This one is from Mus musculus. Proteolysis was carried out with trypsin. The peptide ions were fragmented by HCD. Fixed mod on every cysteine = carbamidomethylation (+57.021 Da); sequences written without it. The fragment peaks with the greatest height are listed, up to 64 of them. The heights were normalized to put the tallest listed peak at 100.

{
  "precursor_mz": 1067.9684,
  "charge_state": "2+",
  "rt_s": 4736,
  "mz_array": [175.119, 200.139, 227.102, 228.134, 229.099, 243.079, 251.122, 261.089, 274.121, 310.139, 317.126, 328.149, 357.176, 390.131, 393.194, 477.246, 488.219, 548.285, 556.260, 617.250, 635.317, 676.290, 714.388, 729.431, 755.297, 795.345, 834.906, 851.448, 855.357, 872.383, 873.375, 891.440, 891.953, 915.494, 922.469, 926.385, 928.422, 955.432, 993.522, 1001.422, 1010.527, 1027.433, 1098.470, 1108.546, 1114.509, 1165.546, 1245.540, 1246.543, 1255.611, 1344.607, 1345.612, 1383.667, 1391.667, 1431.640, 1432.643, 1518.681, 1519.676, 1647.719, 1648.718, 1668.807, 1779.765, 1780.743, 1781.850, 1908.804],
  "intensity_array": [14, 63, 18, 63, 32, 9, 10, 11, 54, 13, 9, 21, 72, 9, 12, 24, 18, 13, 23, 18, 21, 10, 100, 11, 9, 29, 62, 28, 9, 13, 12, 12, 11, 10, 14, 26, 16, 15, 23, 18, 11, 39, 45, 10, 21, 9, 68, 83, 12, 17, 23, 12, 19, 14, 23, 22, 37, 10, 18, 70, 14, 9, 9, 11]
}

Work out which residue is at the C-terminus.
K, that is, lysine.

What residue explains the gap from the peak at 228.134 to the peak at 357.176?
The separation is 129.042, consistent with glutamate (E) at residue mass 129.043.

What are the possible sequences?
{"NIEMESSVFATMCSACGLK": "99%"}

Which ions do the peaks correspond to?
477.246 (y(4)); 548.285 (y(5)); 635.317 (y(6)); 795.345 (y(7)); 926.385 (y(8)); 1027.433 (y(9)); 1098.470 (y(10)); 1245.540 (y(11)); 1344.607 (y(12)); 1431.640 (y(13)); 1518.681 (y(14)); 1647.719 (y(15)); 228.134 (b(2)); 357.176 (b(3)); 488.219 (b(4)); 872.383 (b(8)-H2O); 200.139 (a(2)); 390.131 (EME internal); 1246.543 (y(11) iso1); 1345.612 (y(12) iso1); 1432.643 (y(13) iso1); 1519.676 (y(14) iso1); 1648.718 (y(15) iso1)